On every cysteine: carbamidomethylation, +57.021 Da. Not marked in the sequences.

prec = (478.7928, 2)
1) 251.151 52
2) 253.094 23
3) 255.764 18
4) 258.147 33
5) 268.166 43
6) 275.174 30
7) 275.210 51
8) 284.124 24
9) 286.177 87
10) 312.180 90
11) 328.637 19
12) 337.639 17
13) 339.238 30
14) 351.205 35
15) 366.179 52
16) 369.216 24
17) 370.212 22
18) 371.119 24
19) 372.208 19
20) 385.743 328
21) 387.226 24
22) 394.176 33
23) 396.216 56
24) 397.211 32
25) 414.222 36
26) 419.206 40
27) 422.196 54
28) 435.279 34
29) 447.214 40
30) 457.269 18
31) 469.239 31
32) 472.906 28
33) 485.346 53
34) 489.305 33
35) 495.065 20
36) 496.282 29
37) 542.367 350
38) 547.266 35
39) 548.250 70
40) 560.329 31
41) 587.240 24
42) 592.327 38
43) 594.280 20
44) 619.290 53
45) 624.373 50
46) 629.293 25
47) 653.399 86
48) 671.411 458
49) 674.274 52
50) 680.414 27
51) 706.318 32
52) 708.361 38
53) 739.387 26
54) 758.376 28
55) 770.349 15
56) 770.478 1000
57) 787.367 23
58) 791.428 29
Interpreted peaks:
268.166	b3-H2O
275.210	y2
284.124	int EGP
286.177	b3
339.238	int PLK
385.743	y7^2
397.211	b4-H2O
435.279	y8^2
485.346	y4
542.367	y5
653.399	y6-H2O
671.411	y6
770.478	y7
Putative peptide: SVVEGPLKK [very high]
Molecular formula: C43H77N11O13 | Explained intensity: 63% | Backbone bonds with an ion: 6 of 8 | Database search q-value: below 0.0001 | Observed mass: 955.571 Da | Residues the ladder does not order: P6-L7

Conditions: The sample was obtained from Myxococcus xanthus DK 1622. Experimental condition: strain: DK1622 background; material: cells. The proteins had been digested by trypsin. Instrument and fragmentation method: Orbitrap Exploris 480, HCD.